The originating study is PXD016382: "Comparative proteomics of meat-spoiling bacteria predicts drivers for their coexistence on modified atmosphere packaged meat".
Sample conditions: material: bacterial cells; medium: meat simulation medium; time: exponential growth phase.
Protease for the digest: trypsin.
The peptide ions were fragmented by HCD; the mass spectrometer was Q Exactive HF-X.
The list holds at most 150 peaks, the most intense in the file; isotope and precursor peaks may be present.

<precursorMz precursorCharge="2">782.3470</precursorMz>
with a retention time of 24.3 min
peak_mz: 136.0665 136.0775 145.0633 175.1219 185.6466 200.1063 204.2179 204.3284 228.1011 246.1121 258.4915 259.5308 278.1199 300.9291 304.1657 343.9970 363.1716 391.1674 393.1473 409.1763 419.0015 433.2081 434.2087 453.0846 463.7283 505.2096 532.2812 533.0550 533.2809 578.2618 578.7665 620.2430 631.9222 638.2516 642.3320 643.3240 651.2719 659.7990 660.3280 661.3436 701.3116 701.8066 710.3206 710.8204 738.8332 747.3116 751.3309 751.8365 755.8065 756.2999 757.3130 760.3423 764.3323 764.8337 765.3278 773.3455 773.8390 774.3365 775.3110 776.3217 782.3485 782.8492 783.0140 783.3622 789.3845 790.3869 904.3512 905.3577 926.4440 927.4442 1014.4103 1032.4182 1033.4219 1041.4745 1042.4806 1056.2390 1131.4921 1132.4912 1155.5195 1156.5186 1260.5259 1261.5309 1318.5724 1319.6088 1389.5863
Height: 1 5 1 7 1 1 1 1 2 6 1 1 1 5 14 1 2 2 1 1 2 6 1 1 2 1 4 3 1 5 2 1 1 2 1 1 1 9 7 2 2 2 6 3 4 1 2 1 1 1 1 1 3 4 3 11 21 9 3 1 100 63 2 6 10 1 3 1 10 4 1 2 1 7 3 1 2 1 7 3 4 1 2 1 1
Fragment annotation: 136.0775 (imm. Y), 145.0633 (b2), 175.1219 (y1), 228.1011 (b3-H2O), 246.1121 (b3), 278.1199 (internal YN), 304.1657 (y2), 391.1674 (b4-H2O), 393.1473 (internal YND), 409.1763 (b4), 433.2081 (y3), 434.2087 (y3 iso1), 463.7283 (y7²⁺), 505.2096 (b5-H2O), 532.2812 (y4), 533.2809 (y4 iso1), 578.2618 (y9²⁺), 578.7665 (y9²⁺ iso1), 620.2430 (b6-H2O), 638.2516 (b6), 642.3320 (y5-H2O), 659.7990 (y10²⁺), 701.3116 (y11-H2O²⁺), 710.3206 (y11²⁺), 710.8204 (y11²⁺ iso1), 738.8332 (y12²⁺), 747.3116 (a7), 773.3455 (parent-H2O²⁺), 773.8390 (parent-NH3²⁺), 774.3365 (parent-NH3²⁺ iso1), 775.3110 (b7), 782.3485 (parent²⁺), 782.8492 (parent²⁺ iso1), 789.3845 (y6), 790.3869 (y6 iso1), 904.3512 (b8), 905.3577 (b8 iso1), 926.4440 (y7), 927.4442 (y7 iso1), 1014.4103 (b9-H2O), 1032.4182 (b9), 1033.4219 (b9 iso1), 1041.4745 (y8), 1042.4806 (y8 iso1), 1131.4921 (b10), 1132.4912 (b10 iso1), 1155.5195 (y9), 1156.5186 (y9 iso1), 1260.5259 (b11), 1261.5309 (b11 iso1), 1318.5724 (y10), 1389.5863 (b12)
Assignment: SGTYNDHEQVEER, very high, 99%
Modified residues: none | Chemical formula: C63H94N20O27 | Precursor mass error: +12.6 ppm | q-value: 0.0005 | Taxon: Brochothrix thermosphacta | Peptide ends: one end was not made by the enzyme | Residues the ladder does not order: none